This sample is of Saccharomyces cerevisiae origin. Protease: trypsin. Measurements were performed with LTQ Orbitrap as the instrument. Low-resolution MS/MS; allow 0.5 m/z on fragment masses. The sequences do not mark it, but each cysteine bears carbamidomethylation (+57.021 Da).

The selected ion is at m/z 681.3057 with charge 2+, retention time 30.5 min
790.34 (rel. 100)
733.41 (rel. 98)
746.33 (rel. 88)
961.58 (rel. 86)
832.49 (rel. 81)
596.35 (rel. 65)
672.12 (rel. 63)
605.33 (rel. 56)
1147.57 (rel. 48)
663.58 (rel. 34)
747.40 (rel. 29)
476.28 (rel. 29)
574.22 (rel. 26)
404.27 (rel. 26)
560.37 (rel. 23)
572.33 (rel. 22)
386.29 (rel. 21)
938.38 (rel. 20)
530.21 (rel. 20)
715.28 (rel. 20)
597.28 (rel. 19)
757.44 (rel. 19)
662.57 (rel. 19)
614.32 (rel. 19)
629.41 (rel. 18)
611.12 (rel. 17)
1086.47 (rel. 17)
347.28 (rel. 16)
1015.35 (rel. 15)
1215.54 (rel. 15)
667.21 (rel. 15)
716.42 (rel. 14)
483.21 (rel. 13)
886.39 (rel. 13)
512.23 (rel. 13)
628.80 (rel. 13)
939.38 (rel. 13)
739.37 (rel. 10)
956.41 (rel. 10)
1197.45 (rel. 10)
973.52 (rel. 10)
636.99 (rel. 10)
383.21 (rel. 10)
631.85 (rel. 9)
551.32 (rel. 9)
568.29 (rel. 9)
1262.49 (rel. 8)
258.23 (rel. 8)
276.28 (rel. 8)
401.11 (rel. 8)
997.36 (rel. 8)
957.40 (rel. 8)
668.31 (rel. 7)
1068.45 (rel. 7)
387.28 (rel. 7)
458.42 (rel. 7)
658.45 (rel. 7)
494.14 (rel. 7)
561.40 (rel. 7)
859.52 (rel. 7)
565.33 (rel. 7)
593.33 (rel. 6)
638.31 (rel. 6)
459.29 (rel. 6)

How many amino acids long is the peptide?
It has 12 residues.

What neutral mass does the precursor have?
The calculation (m/z − 1.00728) × 2 returns 1360.597 Da.

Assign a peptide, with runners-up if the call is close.
1. DVGNPNM[Oxidation]GREEK (confident)

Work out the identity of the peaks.
prec-H2O 2+ (672.12), y10 (1147.57), y10 2+ (574.22), b4 (386.29), b10 (1086.47), b11 (1215.54), b5 (483.21), b11-H2O (1197.45), y6 2+ (383.21), y2-H2O (258.23), y2 (276.28), b10-H2O (1068.45), y10-H2O 2+ (565.33)

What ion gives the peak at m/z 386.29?
Peak m/z 386.29 -> b4: the first 4 residues (DVGN), charge 1+.

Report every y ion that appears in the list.
y2, y6 and y10.

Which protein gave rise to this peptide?
Osmosensing histidine protein kinase SLN1 (SLN1, P39928), residues 1000 to 1011.

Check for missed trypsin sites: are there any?
1 altogether: after R9.